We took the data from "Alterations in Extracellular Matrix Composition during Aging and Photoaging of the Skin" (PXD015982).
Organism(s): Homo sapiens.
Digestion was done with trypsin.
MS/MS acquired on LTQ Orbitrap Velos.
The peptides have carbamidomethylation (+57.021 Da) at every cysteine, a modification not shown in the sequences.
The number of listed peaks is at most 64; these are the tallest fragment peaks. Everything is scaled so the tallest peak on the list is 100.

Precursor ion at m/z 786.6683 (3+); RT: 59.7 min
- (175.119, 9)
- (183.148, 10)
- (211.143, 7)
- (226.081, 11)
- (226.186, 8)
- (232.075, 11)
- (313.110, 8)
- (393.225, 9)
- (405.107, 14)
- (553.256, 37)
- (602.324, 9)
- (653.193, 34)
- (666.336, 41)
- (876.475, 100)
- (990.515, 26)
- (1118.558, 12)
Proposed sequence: M[Oxidation]TCEDINECAQNPLLCAFR, good, 90%
Chemical formula: C95H152N28O34S4; Theoretical neutral mass: 2356.9909 Da; Share of listed intensity explained: 90%; Cleavages seen: 8 of 18; Source protein: Fibrillin-1 (FBN1, P35555); Neutral mass: 2356.983 Da; Order not fixed by the main ion series: M1-D5, I6-A10, P13-L14, A17-F18
Interpreted peaks:
175.119 → y1
393.225 → y3
553.256 → y4
666.336 → y5
876.475 → y7
990.515 → y8
1118.558 → y9
653.193 → b5
183.148 → internal PL-CO
211.143 → internal PL
232.075 → internal CA
405.107 → internal CED